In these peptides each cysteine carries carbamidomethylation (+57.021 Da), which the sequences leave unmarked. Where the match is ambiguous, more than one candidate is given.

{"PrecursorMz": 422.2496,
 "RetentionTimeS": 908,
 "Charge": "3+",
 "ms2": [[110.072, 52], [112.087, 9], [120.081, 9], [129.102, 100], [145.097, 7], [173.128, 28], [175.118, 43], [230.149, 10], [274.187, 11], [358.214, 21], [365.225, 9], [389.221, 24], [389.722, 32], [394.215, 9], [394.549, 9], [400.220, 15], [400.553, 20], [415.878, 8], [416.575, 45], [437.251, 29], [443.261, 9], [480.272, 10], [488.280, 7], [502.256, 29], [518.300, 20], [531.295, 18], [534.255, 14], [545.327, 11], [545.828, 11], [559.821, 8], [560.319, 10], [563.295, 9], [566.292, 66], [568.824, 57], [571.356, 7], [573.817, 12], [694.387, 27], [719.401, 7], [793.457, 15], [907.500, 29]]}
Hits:
1. KTKNVKEYVR | 0.99
Mods: none | Calculated mass: 1263.7299 Da | Error: -2.3 ppm | Bond coverage: 9 of 9 | Protein match: Receptor expression-enhancing protein 3 (REEP3, Q6NUK4)
Ions assigned:
mz,ion
566.29,y4
568.82,y9 2+
416.58,precursor-NH3 3+
175.12,y1
907.50,y7
437.25,y3
694.39,y5
518.30,y8 2+
793.46,y6
274.19,y2
230.15,b2
560.32,y9-H2O 2+ iso1
112.09,Imm-R-NH3
443.26,int. TKNV
559.82,y9-H2O 2+
571.36,b5

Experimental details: The sample was taken from Homo sapiens. Recorded for this sample: strain: HCC1143; material: cells; extract: HLA class I bound peptides (immunoprecipitation); method: Q Exactive. Fragmentation = HCD.